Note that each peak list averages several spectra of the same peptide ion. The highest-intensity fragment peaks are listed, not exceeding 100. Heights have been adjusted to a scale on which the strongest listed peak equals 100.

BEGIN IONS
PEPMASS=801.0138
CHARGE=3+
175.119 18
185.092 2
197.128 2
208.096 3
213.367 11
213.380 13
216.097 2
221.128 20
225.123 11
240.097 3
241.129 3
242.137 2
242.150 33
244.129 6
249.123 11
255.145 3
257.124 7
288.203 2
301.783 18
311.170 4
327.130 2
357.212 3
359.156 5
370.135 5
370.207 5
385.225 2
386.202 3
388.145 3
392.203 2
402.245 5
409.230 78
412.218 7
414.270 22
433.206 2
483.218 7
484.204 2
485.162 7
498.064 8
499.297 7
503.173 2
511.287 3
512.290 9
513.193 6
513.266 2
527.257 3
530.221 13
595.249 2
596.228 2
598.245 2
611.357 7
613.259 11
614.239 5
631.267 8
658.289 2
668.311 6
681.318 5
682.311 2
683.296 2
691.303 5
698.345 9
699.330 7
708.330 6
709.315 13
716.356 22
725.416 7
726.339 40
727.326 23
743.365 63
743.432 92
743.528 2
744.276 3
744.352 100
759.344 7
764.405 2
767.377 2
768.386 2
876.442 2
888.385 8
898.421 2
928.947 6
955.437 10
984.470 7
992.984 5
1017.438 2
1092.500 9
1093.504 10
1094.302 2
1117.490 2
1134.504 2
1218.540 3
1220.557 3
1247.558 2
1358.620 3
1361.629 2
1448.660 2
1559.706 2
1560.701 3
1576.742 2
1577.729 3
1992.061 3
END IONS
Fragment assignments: 175.119 -> y1, 409.230 -> y3, 668.311 -> y6, 767.377 -> y7, 898.421 -> y8, 955.437 -> y9, 1092.500 -> y10, 1220.557 -> y11, 242.150 -> b2, 370.207 -> b3, 392.203 -> y3-17, 225.123 -> b2-17, 244.129 -> int(VSG), 359.156 -> int(VSGD), 1093.504 -> y10 13C
Best hit: IQQS(+79.97)INS(+79.97)LHQHGMVSGDPHR 99%
Chemical formula: C93H151N33O36P2S | Monoisotopic mass: 2400.0195 Da | Share of listed intensity explained: 21%

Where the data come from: Sample origin: Escherichia coli. Dissociation method: HCD.